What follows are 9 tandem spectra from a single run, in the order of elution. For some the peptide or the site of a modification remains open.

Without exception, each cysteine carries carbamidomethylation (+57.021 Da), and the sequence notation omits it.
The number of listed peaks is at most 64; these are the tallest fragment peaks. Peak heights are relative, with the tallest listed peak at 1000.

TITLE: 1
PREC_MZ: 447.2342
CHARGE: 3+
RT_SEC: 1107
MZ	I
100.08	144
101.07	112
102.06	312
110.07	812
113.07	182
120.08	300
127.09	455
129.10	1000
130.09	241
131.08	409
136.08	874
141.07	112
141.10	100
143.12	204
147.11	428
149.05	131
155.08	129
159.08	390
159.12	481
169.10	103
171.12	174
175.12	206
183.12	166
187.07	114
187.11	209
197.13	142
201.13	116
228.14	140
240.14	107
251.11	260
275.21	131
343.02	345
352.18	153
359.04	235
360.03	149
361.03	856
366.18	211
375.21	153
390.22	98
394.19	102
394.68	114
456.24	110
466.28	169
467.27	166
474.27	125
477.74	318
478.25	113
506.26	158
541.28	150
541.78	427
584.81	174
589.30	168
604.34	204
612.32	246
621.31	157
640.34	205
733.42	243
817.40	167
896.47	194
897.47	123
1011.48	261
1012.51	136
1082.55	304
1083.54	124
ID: ASVADYEETVKK
ID confidence: 99%
Mods: none; Molecular formula: C58H94N14O22; Monoisotopic mass: 1338.6667 Da; Bond coverage: 7 of 11; Taxon: Homo sapiens; Cleavage: one end was not made by the enzyme
Fragment matches:
| m/z | ion |
|---|---|
| 147.11 | y1 |
| 275.21 | y2 |
| 733.42 | y6 |
| 896.47 | y7 |
| 506.26 | y8++ |
| 1082.55 | y9 |
| 541.78 | y9++ |
| 159.08 | b2 |
| 129.10 | y1-H2O |
| 130.09 | y1-NH3 |
| 141.07 | b2-H2O |
| 240.14 | b3-H2O |
| 131.08 | a2 |
| 102.06 | immonium E |
| 136.08 | immonium Y |

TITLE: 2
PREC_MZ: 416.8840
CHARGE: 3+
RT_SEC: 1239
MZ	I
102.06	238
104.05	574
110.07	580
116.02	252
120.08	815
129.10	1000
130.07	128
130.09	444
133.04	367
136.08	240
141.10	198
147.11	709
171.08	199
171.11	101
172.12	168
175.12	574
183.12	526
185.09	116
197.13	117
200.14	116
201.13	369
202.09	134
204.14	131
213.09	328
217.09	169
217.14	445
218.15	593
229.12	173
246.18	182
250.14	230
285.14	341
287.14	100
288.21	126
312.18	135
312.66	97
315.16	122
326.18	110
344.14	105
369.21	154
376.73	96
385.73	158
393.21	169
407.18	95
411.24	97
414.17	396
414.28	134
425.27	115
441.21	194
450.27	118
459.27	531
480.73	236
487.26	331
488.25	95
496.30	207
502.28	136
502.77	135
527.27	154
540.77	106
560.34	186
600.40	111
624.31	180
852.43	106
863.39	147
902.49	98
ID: APDIDIHGPDAK
ID confidence: 99%
Mods: none; Molecular formula: C54H85N15O19; Monoisotopic mass: 1247.6146 Da; Bond coverage: 8 of 11; Taxon: Homo sapiens; Cleavage: one end was not made by the enzyme
Fragment matches:
| m/z | ion |
|---|---|
| 147.11 | y1 |
| 218.15 | y2 |
| 487.26 | y5 |
| 624.31 | y6 |
| 312.66 | y6++ |
| 369.21 | y7++ |
| 852.43 | y8 |
| 540.77 | y10++ |
| 393.21 | y11+++ |
| 129.10 | y1-H2O |
| 130.09 | y1-NH3 |
| 200.14 | y2-H2O |
| 201.13 | y2-NH3 |
| 141.10 | a2 |
| 110.07 | immonium H |

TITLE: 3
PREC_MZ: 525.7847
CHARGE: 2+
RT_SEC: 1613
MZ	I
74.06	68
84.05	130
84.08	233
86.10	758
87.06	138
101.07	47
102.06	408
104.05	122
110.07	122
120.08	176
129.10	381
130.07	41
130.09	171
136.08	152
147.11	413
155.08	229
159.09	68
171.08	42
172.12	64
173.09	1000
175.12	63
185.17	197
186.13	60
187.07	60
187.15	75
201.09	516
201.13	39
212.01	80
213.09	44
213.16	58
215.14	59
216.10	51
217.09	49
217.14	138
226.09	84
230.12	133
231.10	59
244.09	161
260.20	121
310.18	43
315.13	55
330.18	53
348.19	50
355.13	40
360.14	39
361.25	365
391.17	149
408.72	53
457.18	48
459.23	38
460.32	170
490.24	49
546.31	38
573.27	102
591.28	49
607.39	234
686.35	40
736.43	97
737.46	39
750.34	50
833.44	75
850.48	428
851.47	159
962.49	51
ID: AENEFVTIK
ID confidence: 70%
Lower-ranked matches: AENEFVTLK, probability 25%
Fragment matches, assuming the first:
| m/z | ion |
|---|---|
| 147.11 | y1 |
| 260.20 | y2 |
| 361.25 | y3 |
| 460.32 | y4 |
| 607.39 | y5 |
| 736.43 | y6 |
| 850.48 | y7 |
| 201.09 | b2 |
| 315.13 | b3 |
| 129.10 | y1-H2O |
| 130.09 | y1-NH3 |
| 833.44 | y7-NH3 |
| 962.49 | y8-NH3 |
| 173.09 | a2 |
| 187.15 | int. TI-CO |
| 201.13 | int. VT |
| 215.14 | int. TI |
| 226.09 | int. EN-H2O |
| 244.09 | int. EN |
| 391.17 | int. NEF |
| 74.06 | immonium T |
| 84.05 | immonium E-H2O |
| 84.08 | immonium K-NH3 |
| 86.10 | immonium L/I |
| 87.06 | immonium N |
| 102.06 | immonium E |
| 120.08 | immonium F |

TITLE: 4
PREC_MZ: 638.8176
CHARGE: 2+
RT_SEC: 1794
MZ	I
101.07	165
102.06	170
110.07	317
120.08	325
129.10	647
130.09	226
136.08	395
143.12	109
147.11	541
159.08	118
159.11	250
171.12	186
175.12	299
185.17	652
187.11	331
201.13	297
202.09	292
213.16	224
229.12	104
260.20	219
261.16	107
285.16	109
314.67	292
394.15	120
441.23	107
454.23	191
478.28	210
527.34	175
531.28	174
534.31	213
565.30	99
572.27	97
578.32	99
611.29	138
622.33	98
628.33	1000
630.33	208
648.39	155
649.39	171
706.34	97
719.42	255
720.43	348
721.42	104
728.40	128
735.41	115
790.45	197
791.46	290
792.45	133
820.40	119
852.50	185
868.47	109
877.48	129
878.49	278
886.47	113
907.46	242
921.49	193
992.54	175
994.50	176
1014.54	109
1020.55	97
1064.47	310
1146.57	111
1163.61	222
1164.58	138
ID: VLDEADEMLNK
ID confidence: 25%
Fragment matches:
| m/z | ion |
|---|---|
| 147.11 | y1 |
| 261.16 | y2 |
| 1064.47 | y9 |
| 213.16 | b2 |
| 129.10 | y1-H2O |
| 130.09 | y1-NH3 |
| 185.17 | a2 |
| 102.06 | immonium E |

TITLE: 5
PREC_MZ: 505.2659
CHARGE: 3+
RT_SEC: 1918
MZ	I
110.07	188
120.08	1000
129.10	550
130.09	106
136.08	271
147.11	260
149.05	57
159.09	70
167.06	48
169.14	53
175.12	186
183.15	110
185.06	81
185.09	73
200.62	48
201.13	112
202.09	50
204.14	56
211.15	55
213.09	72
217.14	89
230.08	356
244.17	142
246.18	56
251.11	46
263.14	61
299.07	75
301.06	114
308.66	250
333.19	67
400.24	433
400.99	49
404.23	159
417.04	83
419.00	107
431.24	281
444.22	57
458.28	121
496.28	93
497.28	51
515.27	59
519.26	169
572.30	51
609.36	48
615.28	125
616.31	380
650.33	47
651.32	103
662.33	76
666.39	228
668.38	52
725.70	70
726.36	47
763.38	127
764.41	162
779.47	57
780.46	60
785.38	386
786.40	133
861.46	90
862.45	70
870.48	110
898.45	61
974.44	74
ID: DREVDIGIPDATGR
ID confidence: 99%
Mods: none; Molecular formula: C62H104N20O24; Monoisotopic mass: 1512.7532 Da; Bond coverage: 8 of 13; Taxon: Homo sapiens; Cleavage: one end was not made by the enzyme
Fragment matches:
| m/z | ion |
|---|---|
| 175.12 | y1 |
| 333.19 | y3 |
| 404.23 | y4 |
| 519.26 | y5 |
| 616.31 | y6 |
| 308.66 | y6++ |
| 786.40 | y8 |
| 615.28 | b5 |
| 785.38 | b7 |
| 898.45 | b8 |

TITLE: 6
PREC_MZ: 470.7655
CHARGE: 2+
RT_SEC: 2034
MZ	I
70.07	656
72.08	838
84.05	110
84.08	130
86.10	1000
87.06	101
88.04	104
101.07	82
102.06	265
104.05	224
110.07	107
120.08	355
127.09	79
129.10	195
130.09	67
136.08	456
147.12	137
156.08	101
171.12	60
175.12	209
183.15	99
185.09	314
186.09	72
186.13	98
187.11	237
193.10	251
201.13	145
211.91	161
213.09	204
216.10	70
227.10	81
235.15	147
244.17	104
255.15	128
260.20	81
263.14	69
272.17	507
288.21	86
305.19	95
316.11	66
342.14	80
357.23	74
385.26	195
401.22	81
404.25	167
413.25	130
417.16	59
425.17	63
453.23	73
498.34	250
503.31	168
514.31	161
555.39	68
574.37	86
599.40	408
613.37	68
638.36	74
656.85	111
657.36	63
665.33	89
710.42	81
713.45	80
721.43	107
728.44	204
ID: DPETLLPR
ID confidence: 99%
Mods: none; Molecular formula: C41H69N11O14; Monoisotopic mass: 939.5025 Da; Bond coverage: 7 of 7; Taxon: Homo sapiens; Cleavage: one end was not made by the enzyme
Fragment matches:
| m/z | ion |
|---|---|
| 175.12 | y1 |
| 272.17 | y2 |
| 385.26 | y3 |
| 498.34 | y4 |
| 599.40 | y5 |
| 728.44 | y6 |
| 413.25 | y7++ |
| 213.09 | b2 |
| 342.14 | b3 |
| 255.15 | y2-NH3 |
| 710.42 | y6-H2O |
| 404.25 | y7-H2O++ |
| 425.17 | b4-H2O |
| 88.04 | a1 |
| 185.09 | a2 |
| 227.10 | int. PE |
| 70.07 | immonium P |
| 84.05 | immonium E-H2O |
| 86.10 | immonium L/I |
| 102.06 | immonium E |

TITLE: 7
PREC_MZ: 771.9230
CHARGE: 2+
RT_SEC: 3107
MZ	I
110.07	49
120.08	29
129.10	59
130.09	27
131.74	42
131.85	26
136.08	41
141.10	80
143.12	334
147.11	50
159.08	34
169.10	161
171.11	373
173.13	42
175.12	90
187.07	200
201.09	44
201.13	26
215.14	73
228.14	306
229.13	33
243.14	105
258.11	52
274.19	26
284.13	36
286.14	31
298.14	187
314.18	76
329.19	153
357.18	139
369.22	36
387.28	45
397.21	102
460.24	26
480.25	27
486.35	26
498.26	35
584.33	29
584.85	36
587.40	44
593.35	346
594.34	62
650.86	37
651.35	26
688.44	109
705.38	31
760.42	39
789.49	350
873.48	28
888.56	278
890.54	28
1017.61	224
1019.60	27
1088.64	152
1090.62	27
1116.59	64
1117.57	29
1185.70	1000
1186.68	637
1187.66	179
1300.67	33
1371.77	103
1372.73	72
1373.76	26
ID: LEAIDQLHLEYAK
ID confidence: 40%
Fragment matches:
| m/z | ion |
|---|---|
| 147.11 | y1 |
| 760.42 | y6 |
| 873.48 | y7 |
| 1116.59 | y9 |
| 1300.67 | y11 |
| 650.86 | y11++ |
| 243.14 | b2 |
| 129.10 | y1-H2O |
| 130.09 | y1-NH3 |
| 201.13 | y2-NH3 |
| 215.14 | a2 |
| 110.07 | immonium H |
| 136.08 | immonium Y |

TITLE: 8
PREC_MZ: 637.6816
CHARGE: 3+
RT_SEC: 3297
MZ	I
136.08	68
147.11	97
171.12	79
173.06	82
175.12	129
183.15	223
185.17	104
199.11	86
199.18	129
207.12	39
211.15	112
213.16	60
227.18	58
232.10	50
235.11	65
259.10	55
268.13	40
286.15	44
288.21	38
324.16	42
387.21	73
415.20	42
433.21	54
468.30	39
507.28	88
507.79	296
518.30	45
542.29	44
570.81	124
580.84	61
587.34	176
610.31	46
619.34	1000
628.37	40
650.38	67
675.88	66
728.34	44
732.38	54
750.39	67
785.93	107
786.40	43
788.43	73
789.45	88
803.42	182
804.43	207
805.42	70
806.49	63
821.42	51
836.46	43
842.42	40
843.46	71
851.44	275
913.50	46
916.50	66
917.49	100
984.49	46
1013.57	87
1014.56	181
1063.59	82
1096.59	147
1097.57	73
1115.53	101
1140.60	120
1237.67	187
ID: GAPTSFLPPEASQLKPDR
ID confidence: 85%
Mods: none; Molecular formula: C85H135N23O27; Monoisotopic mass: 1909.9898 Da; Bond coverage: 7 of 17; Taxon: Homo sapiens; Cleavage: one end was not made by the enzyme
Fragment matches:
| m/z | ion |
|---|---|
| 175.12 | y1 |
| 387.21 | y3 |
| 628.37 | y5 |
| 843.46 | y7 |
| 1140.60 | y10 |
| 570.81 | y10++ |
| 1237.67 | y11 |
| 619.34 | y11++ |
| 675.88 | y12++ |
| 610.31 | y11-H2O++ |
| 268.13 | int. PTS-H2O |
| 286.15 | int. PTS |
| 324.16 | int. PPE |
| 433.21 | int. PTSF |

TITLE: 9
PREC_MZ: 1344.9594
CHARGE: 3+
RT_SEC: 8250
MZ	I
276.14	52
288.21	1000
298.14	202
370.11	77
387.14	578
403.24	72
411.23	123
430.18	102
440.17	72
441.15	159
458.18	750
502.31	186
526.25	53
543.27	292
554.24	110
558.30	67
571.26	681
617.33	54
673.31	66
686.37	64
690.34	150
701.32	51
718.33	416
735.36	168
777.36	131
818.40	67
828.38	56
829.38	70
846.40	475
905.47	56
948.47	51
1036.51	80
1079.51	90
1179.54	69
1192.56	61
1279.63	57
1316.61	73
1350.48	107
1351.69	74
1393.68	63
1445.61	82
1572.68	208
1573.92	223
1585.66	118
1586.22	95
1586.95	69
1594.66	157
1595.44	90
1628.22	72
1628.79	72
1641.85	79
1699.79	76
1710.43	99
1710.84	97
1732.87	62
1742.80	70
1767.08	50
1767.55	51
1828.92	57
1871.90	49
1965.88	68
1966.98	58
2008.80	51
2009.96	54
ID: CPEALFQPSFLGMESCGIHETTFNSIMK(+43.01)CDVDIR
ID confidence: 80%
Fragment matches:
| m/z | ion |
|---|---|
| 288.21 | y2 |
| 403.24 | y3 |
| 502.31 | y4 |
| 617.33 | y5 |
| 777.36 | y6 |
| 948.47 | y7 |
| 1079.51 | y8 |
| 1279.63 | y10 |
| 1393.68 | y11 |
| 1871.90 | y15 |
| 387.14 | b3 |
| 458.18 | b4 |
| 571.26 | b5 |
| 718.33 | b6 |
| 846.40 | b7 |
| 440.17 | b4-H2O |
| 828.38 | b7-H2O |
| 829.38 | b7-NH3 |
| 1699.79 | b29-H2O++ |
| 430.18 | a4 |
| 543.27 | a5 |
| 690.34 | a6 |
| 818.40 | a7 |
| 276.14 | int. FQ |
| 298.14 | int. PEA |
| 411.23 | int. PEAL |
| 558.30 | int. PEALF |

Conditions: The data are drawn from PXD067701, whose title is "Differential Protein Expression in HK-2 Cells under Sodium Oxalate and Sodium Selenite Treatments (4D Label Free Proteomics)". The specimen is from Homo sapiens. Recorded for this sample: strain: HK-2; material: cells; treatment: sodium oxalate. Proteolytic enzyme: trypsin. Mass spectrometer: Q Exactive. Fragmentation method: HCD.